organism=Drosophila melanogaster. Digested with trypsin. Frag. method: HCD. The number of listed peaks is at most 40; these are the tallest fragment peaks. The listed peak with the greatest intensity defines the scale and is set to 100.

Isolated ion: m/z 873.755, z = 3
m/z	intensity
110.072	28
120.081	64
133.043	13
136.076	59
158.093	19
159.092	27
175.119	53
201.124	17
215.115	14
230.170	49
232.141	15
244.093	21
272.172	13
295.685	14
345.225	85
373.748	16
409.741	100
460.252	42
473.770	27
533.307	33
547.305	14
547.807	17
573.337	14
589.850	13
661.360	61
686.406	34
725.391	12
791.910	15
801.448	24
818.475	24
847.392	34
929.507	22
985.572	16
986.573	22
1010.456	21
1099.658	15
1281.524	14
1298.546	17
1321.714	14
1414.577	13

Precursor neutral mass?
From (m/z − 1.00728) × 3 we get 2618.243 Da.

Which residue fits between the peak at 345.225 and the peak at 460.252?
The two peaks differ by 115.027; this matches aspartate (D), residue mass 115.027.

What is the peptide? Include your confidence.
[TMT6plex]-GFRIDQFIDQC[Carbamidomethyl]YGNTDDLGR
Confidence: confident, 99%

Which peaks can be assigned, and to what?
y1: 175.12
y2: 232.14
y3: 345.23
y4: 460.25
y8: 847.39
y9: 1010.46
y11: 1298.55
b3++: 295.69
b5: 818.48
b5++: 409.74
b6++: 473.77
b7++: 547.31
b9: 1321.71
b9++: 661.36
b10++: 725.39
y1-NH3: 158.09
y2-NH3: 215.12
y11-NH3: 1281.52
b3-NH3: 573.34
b5-NH3: 801.45
b6-NH3: 929.51
DQ internal: 244.09
imm F: 120.08
imm C(cam): 133.04
imm Y: 136.08
whole tag: 230.17
b7++ isotope: 547.81

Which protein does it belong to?
2-oxoisovalerate dehydrogenase subunit alpha (Bckdha, Q9VHB8), residues 160 to 179.

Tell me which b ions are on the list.
b3, b5, b6, b7, b9 and b10.